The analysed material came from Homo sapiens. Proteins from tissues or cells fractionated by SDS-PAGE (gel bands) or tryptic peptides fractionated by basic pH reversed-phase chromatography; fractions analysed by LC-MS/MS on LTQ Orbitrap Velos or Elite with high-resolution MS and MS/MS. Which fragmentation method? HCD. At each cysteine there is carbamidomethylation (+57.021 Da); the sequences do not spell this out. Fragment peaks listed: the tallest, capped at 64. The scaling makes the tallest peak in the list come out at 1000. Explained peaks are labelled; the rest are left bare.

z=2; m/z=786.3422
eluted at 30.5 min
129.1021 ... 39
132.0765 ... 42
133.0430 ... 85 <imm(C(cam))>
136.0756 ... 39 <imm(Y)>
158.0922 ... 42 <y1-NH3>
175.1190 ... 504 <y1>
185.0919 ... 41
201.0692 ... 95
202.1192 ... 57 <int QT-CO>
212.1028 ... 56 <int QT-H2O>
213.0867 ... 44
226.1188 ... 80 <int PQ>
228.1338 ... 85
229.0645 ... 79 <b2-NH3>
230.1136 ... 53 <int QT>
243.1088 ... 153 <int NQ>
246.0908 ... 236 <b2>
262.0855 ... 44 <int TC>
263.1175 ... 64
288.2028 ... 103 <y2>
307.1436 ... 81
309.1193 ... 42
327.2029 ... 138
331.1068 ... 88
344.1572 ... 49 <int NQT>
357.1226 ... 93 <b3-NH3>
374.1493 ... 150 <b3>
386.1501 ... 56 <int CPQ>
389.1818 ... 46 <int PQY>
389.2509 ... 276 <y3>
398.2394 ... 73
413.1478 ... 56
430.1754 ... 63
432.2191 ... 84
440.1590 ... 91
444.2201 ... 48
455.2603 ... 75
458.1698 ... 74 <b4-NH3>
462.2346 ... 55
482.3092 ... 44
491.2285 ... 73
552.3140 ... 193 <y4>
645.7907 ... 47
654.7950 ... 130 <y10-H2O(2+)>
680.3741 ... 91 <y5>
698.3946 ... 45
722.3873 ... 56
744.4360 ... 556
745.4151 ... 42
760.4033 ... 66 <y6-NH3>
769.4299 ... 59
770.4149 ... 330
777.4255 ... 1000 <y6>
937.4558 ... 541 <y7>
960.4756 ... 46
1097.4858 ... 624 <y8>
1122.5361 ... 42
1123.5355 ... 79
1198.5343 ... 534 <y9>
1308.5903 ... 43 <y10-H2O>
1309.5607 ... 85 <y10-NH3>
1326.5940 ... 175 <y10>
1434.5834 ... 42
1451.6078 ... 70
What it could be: {"MNQTCCPQYTIR": "almost certain"}
Theoretical neutral mass: 1570.6691 Da; Precursor error: +0.5 ppm; Explained intensity: 67%; Protein match: Arginyl-tRNA--protein transferase 1 (ATE1, O95260); Organism: Homo sapiens